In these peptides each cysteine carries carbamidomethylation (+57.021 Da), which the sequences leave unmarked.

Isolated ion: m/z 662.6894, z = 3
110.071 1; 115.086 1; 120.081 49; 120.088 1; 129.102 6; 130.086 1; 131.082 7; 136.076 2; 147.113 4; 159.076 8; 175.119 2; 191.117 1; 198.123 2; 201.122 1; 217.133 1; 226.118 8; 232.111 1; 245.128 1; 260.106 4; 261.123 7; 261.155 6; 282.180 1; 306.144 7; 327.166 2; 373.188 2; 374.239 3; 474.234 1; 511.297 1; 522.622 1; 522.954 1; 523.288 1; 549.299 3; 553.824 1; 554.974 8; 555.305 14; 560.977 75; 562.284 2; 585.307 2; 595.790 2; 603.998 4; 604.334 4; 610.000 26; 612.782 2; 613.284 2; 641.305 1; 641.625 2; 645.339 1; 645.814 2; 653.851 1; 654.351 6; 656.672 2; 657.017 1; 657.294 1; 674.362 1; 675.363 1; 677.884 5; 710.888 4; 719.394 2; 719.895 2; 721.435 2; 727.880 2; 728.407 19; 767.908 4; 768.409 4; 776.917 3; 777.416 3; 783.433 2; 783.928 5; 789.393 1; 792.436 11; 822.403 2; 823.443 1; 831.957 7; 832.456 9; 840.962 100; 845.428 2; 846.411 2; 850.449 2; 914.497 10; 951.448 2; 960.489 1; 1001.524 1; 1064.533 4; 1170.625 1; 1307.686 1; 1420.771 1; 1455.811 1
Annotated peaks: immonium H = 110.071; immonium F = 120.081; y1-H2O = 129.102; y1-NH3 = 130.086; y2++ = 131.082; y1 = 147.113; b2 = 159.076; int. PQ-CO = 198.123; int. FP-CO = 217.133; int. PQ = 226.118; int. FP = 245.128; y2 = 261.155; b3 = 306.144; int. PQT = 327.166; int. FPQ = 373.188; y3 = 374.239; int. FPQT = 474.234; y4 = 511.297; y9++ = 553.824; y14+++ = 560.977; y15+++ = 610.000; precursor-NH3+++ = 657.017; y11++ = 677.884; y12-NH3++ = 719.895; y6 = 721.435; y12++ = 728.407; y13-H2O++ = 783.433; y13-NH3++ = 783.928; y13++ = 792.436; y14-H2O++ = 831.957; y14-NH3++ = 832.456; y14++ = 840.962; y15++ = 914.497; y12 = 1455.811
Proposed peptides:
1. SAFPQTFTTQRPLHINK	secure
Modified residues: none
Calculated monoisotopic mass: 1985.0483 Da
Precursor error: -1.0 ppm
Explained intensity: 75%
Neutral mass: 1985.046 Da
Residues whose order the peaks leave open: S1-A2, F7-T8, T9-R11, P12-L13

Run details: Experimental condition: run type: standard. Peptide fragmentation: HCD. The peptides are synthetic standards.